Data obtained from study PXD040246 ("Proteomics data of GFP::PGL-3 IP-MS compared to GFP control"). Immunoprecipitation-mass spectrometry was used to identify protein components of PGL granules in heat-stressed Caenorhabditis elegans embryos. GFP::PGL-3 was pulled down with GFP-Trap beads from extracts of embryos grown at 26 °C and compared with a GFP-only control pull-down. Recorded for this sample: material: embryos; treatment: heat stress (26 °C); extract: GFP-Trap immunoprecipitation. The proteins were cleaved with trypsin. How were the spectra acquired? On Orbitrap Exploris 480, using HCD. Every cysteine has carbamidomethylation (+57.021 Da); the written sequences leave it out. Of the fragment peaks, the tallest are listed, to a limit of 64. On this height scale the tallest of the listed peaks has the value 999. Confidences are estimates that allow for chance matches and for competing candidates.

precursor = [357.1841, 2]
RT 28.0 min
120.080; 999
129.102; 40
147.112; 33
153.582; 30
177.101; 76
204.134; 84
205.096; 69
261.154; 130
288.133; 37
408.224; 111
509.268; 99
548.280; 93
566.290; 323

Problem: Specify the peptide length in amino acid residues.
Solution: Number of residues: 7.

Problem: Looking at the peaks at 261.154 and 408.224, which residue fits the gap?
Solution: Measured gap 147.070 versus residue mass 147.068: a match to phenylalanine (F).

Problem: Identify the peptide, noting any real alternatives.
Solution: FGTFGGK (confident, 99%)

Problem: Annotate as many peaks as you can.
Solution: immonium F 120.080, y1-H2O 129.102, y1 147.112, a2 177.101, y2 204.134, b2 205.096, y3 261.154, b3-H2O 288.133, y4 408.224, y5 509.268, y6-H2O 548.280, y6 566.290